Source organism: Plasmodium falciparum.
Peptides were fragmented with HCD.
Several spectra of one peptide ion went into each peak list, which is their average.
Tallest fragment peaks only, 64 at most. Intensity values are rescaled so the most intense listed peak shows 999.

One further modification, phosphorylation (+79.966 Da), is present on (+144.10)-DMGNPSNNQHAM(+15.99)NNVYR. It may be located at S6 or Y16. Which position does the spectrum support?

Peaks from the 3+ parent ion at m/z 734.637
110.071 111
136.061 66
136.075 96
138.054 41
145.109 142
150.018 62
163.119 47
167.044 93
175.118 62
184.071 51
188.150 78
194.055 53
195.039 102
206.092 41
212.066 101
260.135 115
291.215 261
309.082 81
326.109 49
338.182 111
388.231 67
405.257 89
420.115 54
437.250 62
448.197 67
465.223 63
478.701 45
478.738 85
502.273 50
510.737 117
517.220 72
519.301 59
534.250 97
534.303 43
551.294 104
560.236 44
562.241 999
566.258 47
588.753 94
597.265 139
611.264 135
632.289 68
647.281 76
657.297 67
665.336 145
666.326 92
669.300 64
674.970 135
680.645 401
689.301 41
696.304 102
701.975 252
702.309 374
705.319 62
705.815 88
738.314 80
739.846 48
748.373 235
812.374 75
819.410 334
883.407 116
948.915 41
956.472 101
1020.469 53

Compatible with y8++ at 510.737, y5 at 665.336 and y7 at 883.407: S6. Not compatible: Y16. Site: S6. Peptide: (+144.10)-DMGNPS(+79.97)NNQHAM(+15.99)NNVYR.

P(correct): 99%
Labelled peaks: 110.071 (imm. H), 136.075 (imm. Y), 145.109 (cleaved tag), 175.118 (y1), 260.135 (b1), 338.182 (y2), 437.250 (y3), 448.197 (b3), 478.738 (y8-CH4SO++), 510.737 (y8++), 534.250 (a4), 551.294 (y4), 562.241 (b4), 566.258 (y9-NH3++), 611.264 (b10-H3PO4++), 665.336 (y5), 701.975 (p-H3PO4+++), 702.309 (p-H3PO4+++ isotope), 748.373 (y6-CH4SO), 812.374 (y6), 819.410 (y7-CH4SO), 883.407 (y7), 956.472 (y8-CH4SO), 1020.469 (y8)